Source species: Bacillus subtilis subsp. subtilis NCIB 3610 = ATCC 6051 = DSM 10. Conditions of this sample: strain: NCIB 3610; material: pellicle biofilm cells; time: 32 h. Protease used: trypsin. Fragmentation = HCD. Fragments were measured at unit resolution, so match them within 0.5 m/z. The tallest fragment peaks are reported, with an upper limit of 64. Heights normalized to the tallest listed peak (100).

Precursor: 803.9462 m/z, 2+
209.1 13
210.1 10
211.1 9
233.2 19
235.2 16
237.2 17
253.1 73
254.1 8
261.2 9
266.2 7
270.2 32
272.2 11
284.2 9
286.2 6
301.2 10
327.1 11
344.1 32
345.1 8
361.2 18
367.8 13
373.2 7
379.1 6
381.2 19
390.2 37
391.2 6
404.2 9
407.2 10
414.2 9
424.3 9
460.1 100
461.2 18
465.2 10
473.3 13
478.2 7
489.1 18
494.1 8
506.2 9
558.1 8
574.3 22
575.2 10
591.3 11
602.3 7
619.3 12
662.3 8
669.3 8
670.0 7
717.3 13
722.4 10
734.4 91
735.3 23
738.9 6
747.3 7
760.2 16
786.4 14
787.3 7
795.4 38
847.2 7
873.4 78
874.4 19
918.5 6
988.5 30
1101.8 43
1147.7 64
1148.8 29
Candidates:
  LRHVIDIANDVWR - secure, 99%
Elemental formula: C72H115N23O19; Calculated monoisotopic mass: 1605.8740 Da; Precursor mass error: +2.4 ppm; Cleavages seen: 10 of 12; From protein: Uncharacterized protein YxjH (yxjH, P42319)
Interpreted peaks: 460.1: y3, 734.4: b6, 873.4: y7, 253.1: b2-NH3, 1147.7: b10, 390.2: b3-NH3, 344.1: y2-NH3, 270.2: b2, 988.5: y8, 1148.8: b10 isotope, 735.3: b6 isotope, 574.3: b10++, 874.4: y7 isotope, 461.2: y3 isotope, 361.2: y2, 760.2: y6, 367.8: b6++, 717.3: b6-NH3 or b12++, 619.3: b5, 591.3: a5, 407.2: b3, 424.3: b7++, 506.2: b4, 669.3: y11++, 747.3: y12++, 478.2: a4, 602.3: b5-NH3, 379.1: a3, 391.2: b3-NH3 isotope, 918.5: b8